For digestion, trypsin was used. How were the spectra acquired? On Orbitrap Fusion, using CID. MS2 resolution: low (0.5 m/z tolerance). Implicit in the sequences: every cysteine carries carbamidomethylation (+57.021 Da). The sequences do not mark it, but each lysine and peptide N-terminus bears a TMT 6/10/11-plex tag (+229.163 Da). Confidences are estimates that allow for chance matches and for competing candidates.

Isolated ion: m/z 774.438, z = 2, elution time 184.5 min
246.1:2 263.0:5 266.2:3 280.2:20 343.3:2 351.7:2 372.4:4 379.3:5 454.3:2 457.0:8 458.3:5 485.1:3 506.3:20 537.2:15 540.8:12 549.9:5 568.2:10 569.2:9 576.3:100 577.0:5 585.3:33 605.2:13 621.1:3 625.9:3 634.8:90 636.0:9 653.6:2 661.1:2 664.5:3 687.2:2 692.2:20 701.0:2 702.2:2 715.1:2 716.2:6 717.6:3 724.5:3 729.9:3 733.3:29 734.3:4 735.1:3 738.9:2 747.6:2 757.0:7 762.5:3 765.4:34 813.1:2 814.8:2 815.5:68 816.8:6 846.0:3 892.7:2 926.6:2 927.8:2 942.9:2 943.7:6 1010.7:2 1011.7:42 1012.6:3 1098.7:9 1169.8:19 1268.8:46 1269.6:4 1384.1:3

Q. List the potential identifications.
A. IDFPLPVSAVNF
Match probability: 99%

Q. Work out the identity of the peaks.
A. y2 280.2, b1 343.3, y3 379.3, b2 458.3, y5 537.2, b3 605.2, y7 733.3, y7 isotope 734.3, p-H2O 2+ 765.4, b5 815.5, y9-NH3 926.6, y9 943.7, b7 1011.7, b7 isotope 1012.6, b8 1098.7, b9 1169.8, b10 1268.8, b10 isotope 1269.6

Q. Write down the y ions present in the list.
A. y2, y3, y5, y7 and y9.

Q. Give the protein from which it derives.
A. Auxin transport protein BIG (PAPYR_8637, A0ABQ8UET3), residues 1877 to 1888.

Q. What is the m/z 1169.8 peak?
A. m/z 1169.8 is identified as b9, representing the first 9 residues (IDFPLPVSA), charge 1+.

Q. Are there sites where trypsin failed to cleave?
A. Missed sites: 0.